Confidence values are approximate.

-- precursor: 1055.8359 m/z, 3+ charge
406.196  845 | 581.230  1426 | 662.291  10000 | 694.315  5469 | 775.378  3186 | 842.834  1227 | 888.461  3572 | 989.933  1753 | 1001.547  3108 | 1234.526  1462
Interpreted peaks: 662.291 (y5) | 775.378 (y6 +I) | 888.461 (y7 +I) | 1001.547 (y8 +I) | 581.230 (b5) | 694.315 (b6 +I) | 1234.526 (b11) | 989.933 (b18(2+))
Sequences that fit:
1) [Carbamidomethyl]-DGVHDIPEDAQLETAENSSVIIIPEC[Carbamidomethyl]TR (very weak, 20%)
2) DGVH[Carbamidomethyl]DIPEDAQLETAENSSVIIIPEC[Carbamidomethyl]TR (very weak, 10%)
The fragments leave the site open.
Observed mass: 3164.486 Da

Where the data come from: Taxonomy: Mus musculus. Conditions of this sample: material: soleus muscle fiber sarcoplasm, laser-microdissected; extract: tryptic digest. The peptides result from digestion with trypsin. The spectra were recorded on Q Exactive.